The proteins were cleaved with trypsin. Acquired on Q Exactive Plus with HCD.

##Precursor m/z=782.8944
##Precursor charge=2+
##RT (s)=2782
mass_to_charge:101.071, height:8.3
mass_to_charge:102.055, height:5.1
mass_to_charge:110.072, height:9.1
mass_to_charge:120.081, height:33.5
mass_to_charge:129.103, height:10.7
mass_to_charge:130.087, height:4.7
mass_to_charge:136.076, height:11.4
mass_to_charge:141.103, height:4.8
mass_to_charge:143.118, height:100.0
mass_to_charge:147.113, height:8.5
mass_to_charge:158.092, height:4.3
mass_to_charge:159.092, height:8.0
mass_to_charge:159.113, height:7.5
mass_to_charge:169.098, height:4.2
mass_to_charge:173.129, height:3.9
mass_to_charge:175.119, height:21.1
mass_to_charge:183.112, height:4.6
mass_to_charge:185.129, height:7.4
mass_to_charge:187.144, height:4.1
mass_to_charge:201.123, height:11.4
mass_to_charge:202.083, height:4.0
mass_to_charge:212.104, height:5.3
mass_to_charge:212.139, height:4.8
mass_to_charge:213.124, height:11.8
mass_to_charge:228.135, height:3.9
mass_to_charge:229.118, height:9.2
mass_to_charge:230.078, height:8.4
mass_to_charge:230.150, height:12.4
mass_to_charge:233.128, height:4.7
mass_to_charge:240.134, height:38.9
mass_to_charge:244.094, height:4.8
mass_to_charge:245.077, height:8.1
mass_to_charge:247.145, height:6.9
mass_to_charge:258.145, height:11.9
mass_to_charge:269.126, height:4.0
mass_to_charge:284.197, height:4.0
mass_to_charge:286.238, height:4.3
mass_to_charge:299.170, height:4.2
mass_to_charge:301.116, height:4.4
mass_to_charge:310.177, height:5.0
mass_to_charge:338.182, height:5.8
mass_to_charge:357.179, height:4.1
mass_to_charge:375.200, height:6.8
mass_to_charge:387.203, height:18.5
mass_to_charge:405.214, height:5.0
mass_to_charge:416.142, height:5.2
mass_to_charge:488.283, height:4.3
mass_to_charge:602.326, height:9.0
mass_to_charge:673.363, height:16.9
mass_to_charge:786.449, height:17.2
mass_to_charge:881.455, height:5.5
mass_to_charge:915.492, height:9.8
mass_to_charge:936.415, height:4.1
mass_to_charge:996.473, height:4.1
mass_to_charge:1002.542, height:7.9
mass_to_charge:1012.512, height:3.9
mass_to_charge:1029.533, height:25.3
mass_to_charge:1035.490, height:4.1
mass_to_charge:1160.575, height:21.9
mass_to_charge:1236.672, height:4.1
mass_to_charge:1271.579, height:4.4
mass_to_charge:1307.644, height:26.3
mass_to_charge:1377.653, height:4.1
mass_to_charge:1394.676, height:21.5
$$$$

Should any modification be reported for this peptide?
Yes, specifically carbamidomethylation on the N-terminus.

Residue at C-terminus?
Arginine, R.

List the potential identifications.
(cam)-ISFMNELANLAER (confidence 85%)

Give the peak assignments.
102.055: immonium E, 120.081: immonium F, 143.118: a1+, 158.092: y1-NH3+, 175.119: y1+, 185.129: internal LA, 228.135: internal NL, 230.150: a2+, 240.134: b2-H2O+, 244.094: internal NE, 258.145: b2+, 299.170: internal LAN, 357.179: internal NEL, 375.200: y3+, 387.203: b3-H2O+, 405.214: b3+, 488.283: y4+, 602.326: y5+, 673.363: y6+, 786.449: y7+, 915.492: y8+, 1012.512: y9-NH3+, 1029.533: y9+, 1160.575: y10+, 1307.644: y11+, 1377.653: y12-NH3+, 1394.676: y12+